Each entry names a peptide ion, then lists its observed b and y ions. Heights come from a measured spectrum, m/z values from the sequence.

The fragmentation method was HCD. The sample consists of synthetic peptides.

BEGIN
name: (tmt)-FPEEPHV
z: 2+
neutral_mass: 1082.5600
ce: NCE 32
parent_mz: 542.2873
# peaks
peak 255.145 / 25 y2
peak 352.198 / 49 y3
peak 377.239 / 27 b1
peak 474.291 / 1 b2
peak 481.241 / 2 y4
peak 483.748 / 38 b6++
peak 603.334 / 24 b3
peak 707.336 / 7 y6
peak 732.377 / 100 b4
peak 829.429 / 20 b5
END

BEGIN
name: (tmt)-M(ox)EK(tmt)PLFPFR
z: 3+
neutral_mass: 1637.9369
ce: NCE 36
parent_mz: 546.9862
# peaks
peak 175.119 / 100 y1
peak 322.187 / 2 y2
peak 377.206 / 3 b1
peak 388.726 / 1 y6++
peak 419.240 / 18 y3
peak 432.257 / 15 b3++
peak 480.783 / 1 b4++
peak 506.248 / 3 b2
peak 537.325 / 23 b5++
peak 566.309 / 8 y4
peak 567.355 / 31 y7++
peak 610.859 / 35 b6++
peak 631.877 / 43 y8++
peak 659.386 / 11 b7++
peak 679.393 / 4 y5
peak 732.920 / 8 b8++
peak 776.445 / 48 y6
END

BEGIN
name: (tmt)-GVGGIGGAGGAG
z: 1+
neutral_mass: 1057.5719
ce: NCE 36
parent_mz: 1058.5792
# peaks
peak 147.076 / 1 y2
peak 204.098 / 1 y3
peak 261.119 / 3 y4
peak 287.192 / 57 b1
peak 332.156 / 2 y5
peak 386.260 / 49 b2
peak 389.178 / 2 y6
peak 443.282 / 34 b3
peak 446.199 / 4 y7
peak 500.303 / 100 b4
peak 559.283 / 1 y8
peak 613.387 / 35 b5
peak 670.409 / 25 b6
peak 673.326 / 1 y10
peak 727.430 / 31 b7
peak 798.467 / 16 b8
peak 855.489 / 11 b9
peak 912.510 / 13 b10
peak 983.547 / 5 b11
END

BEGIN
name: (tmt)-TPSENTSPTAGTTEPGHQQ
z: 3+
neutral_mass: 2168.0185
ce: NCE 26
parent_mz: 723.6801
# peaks
peak 147.076 / 2 y1
peak 275.135 / 3 y2
peak 331.218 / 5 b1
peak 412.194 / 5 y3
peak 449.207 / 1 y8++
peak 469.215 / 2 y4
peak 515.303 / 3 b3
peak 566.268 / 64 y5
peak 612.286 / 60 y12++
peak 644.345 / 11 b4
peak 655.802 / 7 y13++
peak 695.311 / 13 y6
peak 706.326 / 3 y14++
peak 758.388 / 13 b5
peak 796.358 / 17 y7
peak 859.436 / 20 b6
peak 897.406 / 9 y8
peak 946.468 / 100 b7
peak 947.953 / 1 b17++
peak 954.428 / 38 y9
peak 1011.982 / 2 b18++
peak 1025.465 / 10 y10
peak 1126.512 / 5 y11
peak 1144.568 / 4 b9
peak 1215.605 / 4 b10
peak 1223.565 / 23 y12
peak 1272.627 / 3 b11
peak 1310.597 / 2 y13
END

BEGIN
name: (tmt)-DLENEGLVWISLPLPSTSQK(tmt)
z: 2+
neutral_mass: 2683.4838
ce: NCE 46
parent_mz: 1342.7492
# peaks
peak 345.197 / 100 b1
peak 376.276 / 26 y1
peak 458.281 / 34 b2
peak 504.334 / 11 y2
peak 587.324 / 56 b3
peak 591.366 / 15 y3
peak 692.414 / 9 y4
peak 701.367 / 36 b4
peak 779.446 / 5 y5
peak 830.409 / 36 b5
peak 876.499 / 28 y6
peak 887.431 / 78 b6
peak 989.583 / 3 y7
peak 1000.515 / 37 b7
peak 1086.636 / 3 y8
peak 1099.583 / 15 b8
END